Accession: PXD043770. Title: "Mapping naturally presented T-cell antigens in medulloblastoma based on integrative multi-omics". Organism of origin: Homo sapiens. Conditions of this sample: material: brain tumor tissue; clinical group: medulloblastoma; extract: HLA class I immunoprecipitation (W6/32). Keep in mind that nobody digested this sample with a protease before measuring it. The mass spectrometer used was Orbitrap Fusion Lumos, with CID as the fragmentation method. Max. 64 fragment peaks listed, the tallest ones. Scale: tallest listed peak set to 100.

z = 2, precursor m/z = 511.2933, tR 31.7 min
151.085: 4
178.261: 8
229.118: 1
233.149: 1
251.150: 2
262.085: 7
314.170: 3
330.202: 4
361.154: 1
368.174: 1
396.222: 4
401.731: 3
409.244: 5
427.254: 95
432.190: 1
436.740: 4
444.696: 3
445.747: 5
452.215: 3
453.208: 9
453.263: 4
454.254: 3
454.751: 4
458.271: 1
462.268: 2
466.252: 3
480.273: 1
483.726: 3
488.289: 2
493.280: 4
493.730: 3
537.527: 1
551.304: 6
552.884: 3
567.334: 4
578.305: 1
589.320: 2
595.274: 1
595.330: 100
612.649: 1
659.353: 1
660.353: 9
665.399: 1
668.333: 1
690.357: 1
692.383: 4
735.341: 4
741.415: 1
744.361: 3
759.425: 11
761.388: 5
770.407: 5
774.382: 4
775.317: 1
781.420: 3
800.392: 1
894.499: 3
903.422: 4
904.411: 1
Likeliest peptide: RSLTHPPTI (prob. 0.99)
PTMs: none | Mass error: +0.4 ppm | Intensity explained: 59% | Bonds covered: 5 of 8 | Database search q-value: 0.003 | Protein's organism: Homo sapiens | Neutral mass: 1020.572 Da | Residues the ladder does not order: R1-T4
Annotation: 233.149 (y2); 330.202 (y3); 427.254 (y4); 458.271 (b4); 595.330 (b5); 692.383 (b6); 445.747 (b8^2); 409.244 (y4-H2O); 578.305 (b5-NH3); 436.740 (b8-H2O^2); 567.334 (a5)